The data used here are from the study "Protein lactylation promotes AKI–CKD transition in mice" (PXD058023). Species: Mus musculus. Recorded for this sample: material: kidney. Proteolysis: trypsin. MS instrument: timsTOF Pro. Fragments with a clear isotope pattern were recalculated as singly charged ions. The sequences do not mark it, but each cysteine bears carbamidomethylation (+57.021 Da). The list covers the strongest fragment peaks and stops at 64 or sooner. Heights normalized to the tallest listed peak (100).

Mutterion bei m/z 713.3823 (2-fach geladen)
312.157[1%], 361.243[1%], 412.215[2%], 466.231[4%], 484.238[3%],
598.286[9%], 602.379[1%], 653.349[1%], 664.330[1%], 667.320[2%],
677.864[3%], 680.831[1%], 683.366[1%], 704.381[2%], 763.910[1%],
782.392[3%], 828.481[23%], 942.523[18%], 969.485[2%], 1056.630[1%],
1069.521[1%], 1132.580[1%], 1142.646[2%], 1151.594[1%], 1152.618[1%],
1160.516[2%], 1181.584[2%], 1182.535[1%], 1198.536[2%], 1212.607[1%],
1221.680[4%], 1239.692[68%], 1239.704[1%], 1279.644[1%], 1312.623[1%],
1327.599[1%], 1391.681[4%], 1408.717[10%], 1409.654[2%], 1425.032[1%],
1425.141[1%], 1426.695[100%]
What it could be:
#1 ADPSLNPEQLK(hib)K: 85%
#2 ADPSLNPEQLKK(hib): 5%
The site of the modification is ambiguous.
PTMs: hydroxyisobutyrylation on K11 | Elemental formula: C62H104N16O22 | Theoretical neutral mass: 1424.7511 Da | Error: -0.7 ppm | Explained intensity: 49% | Cleavages seen: 8 of 11 | Protein: Protein kinase C and casein kinase substrate in neurons protein 2 (Pacsin2, Q9WVE8) | Residues: 178-189 | Species: Mus musculus
Peak identities, assuming the first: 361.24 (y(2)), 412.22 (int PSLN), 466.23 (b(5)-H2O), 484.24 (b(5)), 598.29 (b(6)), 602.38 (y(4)), 677.86 (y(11) 2+), 704.38 (parent-H2O 2+), 828.48 (y(6)), 942.52 (y(7)), 1142.65 (y(9)), 1221.68 (y(10)-H2O), 1239.69 (y(10)), 1279.64 (b(11))